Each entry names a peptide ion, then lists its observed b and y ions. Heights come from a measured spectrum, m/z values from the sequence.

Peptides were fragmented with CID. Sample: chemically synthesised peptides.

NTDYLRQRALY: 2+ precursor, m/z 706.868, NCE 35
```
	216.0979 10 "b(2)+"
	295.1652 10 "y(2)+"
	331.1248 10 "b(3)+"
	403.7352 20 "y(6)++"
	460.2773 120 "y(7)++"
	494.1881 20 "b(4)+"
	522.3035 30 "y(4)+"
	524.2701 130 "b(8)++"
	541.8089 1000 "y(8)++"
	559.7887 70 "b(9)++"
	599.3224 90 "y(9)++"
	607.2722 20 "b(5)+"
	616.3307 80 "b(10)++"
	650.3621 90 "y(5)+"
	763.3734 40 "b(6)+"
	891.4319 10 "b(7)+"
```

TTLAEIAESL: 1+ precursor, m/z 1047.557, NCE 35
```
	387.2238 21 "b(4)+"
	516.2664 74 "b(5)+"
	532.2977 42 "y(5)+"
	629.3505 242 "b(6)+"
	661.3403 32 "y(6)+"
	700.3876 232 "b(7)+"
	732.3774 53 "y(7)+"
	829.4302 642 "b(8)+"
	845.4615 74 "y(8)+"
	916.4622 1000 "b(9)+"
	946.5092 11 "y(9)+"
```

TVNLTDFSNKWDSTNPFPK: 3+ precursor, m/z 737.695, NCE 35
```
	244.1656 30 "y(2)+"
	315.1663 70 "b(3)+"
	428.2504 40 "b(4)+"
	488.2867 50 "y(4)+"
	529.2980 30 "b(5)+"
	560.7853 10 "b(10)++"
	602.3297 40 "y(5)+"
	610.3090 20 "y(10)++"
	644.3250 30 "b(6)+"
	653.8250 50 "b(11)++"
	667.3304 90 "y(11)++"
	703.3774 70 "y(6)+"
	710.8464 60 "y(12)++"
	711.3384 130 "b(12)++"
	784.3806 50 "y(13)++"
	790.4094 90 "y(7)+"
	791.3934 50 "b(7)+"
	841.8941 140 "y(14)++"
	862.3997 40 "b(15)++"
	878.4254 20 "b(8)+"
	892.4179 290 "y(15)++"
	905.4363 110 "y(8)+"
	948.9600 100 "y(16)++"
	984.4603 1000 "b(17)++"
	992.4683 20 "b(9)+"
	1005.9814 950 "y(17)++"
	1032.9867 10 "b(18)++"
	1091.5156 20 "y(9)+"
	1120.5634 30 "b(10)+"
```

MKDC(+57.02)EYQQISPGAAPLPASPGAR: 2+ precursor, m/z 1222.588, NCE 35
```
	400.2303 80 "y(4)+"
	487.2623 70 "y(5)+"
	558.2994 10 "y(6)+"
	655.3522 450 "y(7)+"
	664.2429 30 "b(5)+"
	768.4363 20 "y(8)+"
	809.4390 20 "y(17)++"
	827.3062 60 "b(6)+"
	865.4890 620 "y(9)+"
	936.5261 360 "y(10)+"
	955.3648 90 "b(7)+"
	1007.5632 60 "y(11)+"
	1035.5073 10 "y(20)++"
	1064.5847 110 "y(12)+"
	1083.4233 100 "b(8)+"
	1135.5326 10 "b(22)++"
	1157.0682 20 "y(22)++"
	1161.6375 1000 "y(13)+"
	1196.5074 520 "b(9)+"
	1248.6696 990 "y(14)+"
	1283.5394 390 "b(10)+"
	1361.7535 210 "y(15)+"
	1380.5923 30 "b(11)+"
	1437.6138 20 "b(12)+"
	1489.8121 120 "y(16)+"
	1508.6509 150 "b(13)+"
	1579.6880 260 "b(14)+"
	1617.8707 80 "y(17)+"
	1676.7407 10 "b(15)+"
	1780.9341 60 "y(18)+"
	1789.8248 250 "b(16)+"
	1957.9147 50 "b(18)+"
```

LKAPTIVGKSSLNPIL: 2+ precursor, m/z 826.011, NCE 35
```
	242.1863 30 "b(2)+"
	313.2234 70 "b(3)+"
	342.2387 140 "y(3)+"
	456.2816 40 "y(4)+"
	511.3239 20 "b(5)+"
	598.3741 10 "b(12)++"
	624.4079 110 "b(6)+"
	655.3956 90 "b(13)++"
	656.3978 30 "y(6)+"
	669.9032 40 "y(13)++"
	703.9219 100 "b(14)++"
	705.4218 120 "y(14)++"
	723.4763 190 "b(7)+"
	743.4298 70 "y(7)+"
	760.4639 1000 "b(15)++"
	769.4692 200 "y(15)++"
	780.4978 50 "b(8)+"
	871.5247 30 "y(8)+"
	908.5928 70 "b(9)+"
	928.5462 260 "y(9)+"
	995.6248 20 "b(10)+"
	1027.6146 210 "y(10)+"
	1082.6569 10 "b(11)+"
	1140.6987 40 "y(11)+"
	1195.7408 100 "b(12)+"
	1241.7463 10 "y(12)+"
	1309.7838 360 "b(13)+"
	1338.7991 320 "y(13)+"
	1409.8362 130 "y(14)+"
```

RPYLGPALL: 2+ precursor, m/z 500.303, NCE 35
```
	245.1860 50 "y(2)+"
	254.1611 30 "b(2)+"
	378.2136 80 "b(7)++"
	413.2758 20 "y(4)+"
	417.2245 10 "b(3)+"
	434.7556 1000 "b(8)++"
	470.2973 30 "y(5)+"
	530.3085 40 "b(4)+"
	587.3300 20 "b(5)+"
	746.4447 30 "y(7)+"
	755.4199 170 "b(7)+"
	868.5040 130 "b(8)+"
```

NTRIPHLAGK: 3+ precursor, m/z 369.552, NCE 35
```
	147.1128 54 "y(1)+"
	186.6031 81 "b(3)++"
	204.1343 81 "y(2)+"
	275.1714 270 "y(3)+"
	291.6715 135 "b(5)++"
	311.6872 189 "y(6)++"
	360.2010 1000 "b(6)++"
	388.2554 703 "y(4)+"
	416.7430 270 "b(7)++"
	446.2798 216 "y(8)++"
	452.2616 189 "b(8)++"
	480.7723 378 "b(9)++"
	485.2831 189 "b(4)+"
	496.8036 297 "y(9)++"
	525.3143 108 "y(5)+"
	622.3671 54 "y(6)+"
	719.3947 81 "b(6)+"
```

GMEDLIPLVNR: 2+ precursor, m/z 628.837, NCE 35
```
	289.1619 50 "y(2)+"
	388.2303 20 "y(3)+"
	433.1388 20 "b(4)+"
	501.3144 20 "y(4)+"
	534.8060 20 "y(9)++"
	546.2228 160 "b(5)+"
	598.3671 1000 "y(5)+"
	600.3263 220 "y(10)++"
	659.3069 580 "b(6)+"
	711.4512 190 "y(6)+"
	824.5353 30 "y(7)+"
	869.4437 20 "b(8)+"
	939.5622 30 "y(8)+"
	968.5121 60 "b(9)+"
```

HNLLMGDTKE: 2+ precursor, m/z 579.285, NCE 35
```
	252.1091 200 "b(2)+"
	276.1554 70 "y(2)+"
	340.6496 20 "y(6)++"
	365.1932 120 "b(3)+"
	377.2031 610 "y(3)+"
	391.1867 20 "b(7)++"
	397.1917 10 "y(7)++"
	441.7105 30 "b(8)++"
	453.7337 30 "y(8)++"
	478.2773 260 "b(4)+"
	492.2300 60 "y(4)+"
	505.7580 90 "b(9)++"
	510.7552 20 "y(9)++"
	549.2515 230 "y(5)+"
	609.3177 250 "b(5)+"
	666.3392 80 "b(6)+"
	680.2920 190 "y(6)+"
	781.3661 1000 "b(7)+"
	793.3760 210 "y(7)+"
	882.4138 430 "b(8)+"
	906.4601 410 "y(8)+"
	1010.5088 120 "b(9)+"
	1020.5031 360 "y(9)+"
```